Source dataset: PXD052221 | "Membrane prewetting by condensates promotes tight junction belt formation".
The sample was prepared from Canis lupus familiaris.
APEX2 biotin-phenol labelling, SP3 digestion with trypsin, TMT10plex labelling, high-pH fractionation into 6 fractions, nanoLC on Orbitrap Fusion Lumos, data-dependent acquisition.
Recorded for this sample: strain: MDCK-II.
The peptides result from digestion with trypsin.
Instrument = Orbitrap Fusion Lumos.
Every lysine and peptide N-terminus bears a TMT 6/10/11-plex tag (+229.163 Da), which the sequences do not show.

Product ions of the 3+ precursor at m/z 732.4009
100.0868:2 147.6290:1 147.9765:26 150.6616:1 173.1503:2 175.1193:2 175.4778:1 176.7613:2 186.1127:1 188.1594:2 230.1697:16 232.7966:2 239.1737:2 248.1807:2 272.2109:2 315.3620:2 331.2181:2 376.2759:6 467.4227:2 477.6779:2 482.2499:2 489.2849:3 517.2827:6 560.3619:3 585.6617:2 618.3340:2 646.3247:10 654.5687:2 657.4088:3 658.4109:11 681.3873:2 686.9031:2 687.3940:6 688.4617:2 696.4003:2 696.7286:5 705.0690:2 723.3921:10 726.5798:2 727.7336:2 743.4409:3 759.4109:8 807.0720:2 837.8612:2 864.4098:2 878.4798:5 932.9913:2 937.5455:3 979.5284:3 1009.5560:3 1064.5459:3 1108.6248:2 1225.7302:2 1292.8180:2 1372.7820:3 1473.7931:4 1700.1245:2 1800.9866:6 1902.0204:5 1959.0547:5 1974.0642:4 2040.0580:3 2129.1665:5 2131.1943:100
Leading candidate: TGEEIFGTIGM(ox)RPNAK [very likely, 90%]
Modifications: oxidation on M11
Chemical formula: C90[13C]8H161N23[15N]2O29S
Error: -0.6 ppm
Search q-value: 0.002
Protein match: type I protein arginine methyltransferase (PRMT1, A0A8C0LXV1)
Residues: 327-342
Protein's organism: Canis lupus
Ions assigned:
100.0868 2 none
147.6290 1 none
147.9765 26 none
150.6616 1 none
173.1503 2 none
175.1193 2 none
175.4778 1 none
176.7613 2 none
186.1127 1 none
188.1594 2 none
230.1697 16 whole tag
232.7966 2 none
239.1737 2 none
248.1807 2 none
272.2109 2 none
315.3620 2 none
331.2181 2 b1
376.2759 6 y1
467.4227 2 none
477.6779 2 none
482.2499 2 none
489.2849 3 a3
517.2827 6 b3
560.3619 3 none
585.6617 2 none
618.3340 2 a4
646.3247 10 b4
654.5687 2 none
657.4088 3 none
658.4109 11 y4
681.3873 2 none
686.9031 2 none
687.3940 6 none
688.4617 2 none
696.4003 2 none
696.7286 5 none
705.0690 2 none
723.3921 10 none
726.5798 2 none
727.7336 2 none
743.4409 3 none
759.4109 8 b5
807.0720 2 none
837.8612 2 none
864.4098 2 none
878.4798 5 none
932.9913 2 y15^2+
937.5455 3 none
979.5284 3 none
1009.5560 3 none
1064.5459 3 b8
1108.6248 2 none
1225.7302 2 y10-CH4SO
1292.8180 2 none
1372.7820 3 y11-CH4SO
1473.7931 4 b12-CH4SO
1700.1245 2 none
1800.9866 6 y15-CH4SO
1902.0204 5 none
1959.0547 5 none
1974.0642 4 none
2040.0580 3 none
2129.1665 5 none
2131.1943 100 none